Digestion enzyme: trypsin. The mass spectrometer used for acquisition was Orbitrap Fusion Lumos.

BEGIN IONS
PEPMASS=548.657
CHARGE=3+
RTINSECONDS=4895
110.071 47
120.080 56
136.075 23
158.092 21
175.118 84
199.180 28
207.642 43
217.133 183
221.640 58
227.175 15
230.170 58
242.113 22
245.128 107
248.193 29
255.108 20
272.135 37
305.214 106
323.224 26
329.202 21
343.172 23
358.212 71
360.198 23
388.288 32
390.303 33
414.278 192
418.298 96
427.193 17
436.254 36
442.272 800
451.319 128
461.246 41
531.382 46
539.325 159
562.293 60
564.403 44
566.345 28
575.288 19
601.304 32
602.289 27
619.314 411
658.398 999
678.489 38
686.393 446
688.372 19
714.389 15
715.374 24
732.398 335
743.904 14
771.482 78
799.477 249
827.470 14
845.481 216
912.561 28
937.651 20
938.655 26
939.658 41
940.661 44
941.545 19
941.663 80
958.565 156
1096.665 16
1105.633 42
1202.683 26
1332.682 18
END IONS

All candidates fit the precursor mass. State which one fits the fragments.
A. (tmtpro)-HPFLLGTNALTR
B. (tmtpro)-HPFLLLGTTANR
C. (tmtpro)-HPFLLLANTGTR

B
Ion types: b and y; matched: 12 for A, 16 for B and 14 for C.

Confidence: 0.99
Fragment matches: 658.398: a3 | 442.272: b1 | 686.393: b3 | 619.314: y6 | 732.398: y7 | 799.477: b4 | 845.481: y8 | 414.278: a1 | 217.133: int. PF-CO | 539.325: b2 | 958.565: y9 | 245.128: int. PF | 305.214: intact tag | 175.118: y1 | 771.482: a4 | 358.212: int. PFL | 562.293: y5 | 221.640: b1²⁺ | 120.080: imm. F | 110.071: imm. H | 1105.633: y10 | 461.246: y4 | 272.135: y2-NH3 | 601.304: y6-H2O | 912.561: b5 | 199.180: int. LL-CO | 602.289: y6-NH3 | 1202.683: y11 | 715.374: y7-NH3 | 343.172: y3-NH3 | 360.198: y3 | 158.092: y1-NH3 | 941.545: y9-NH3 | 714.389: y7-H2O | 227.175: int. LL | 827.470: y8-H2O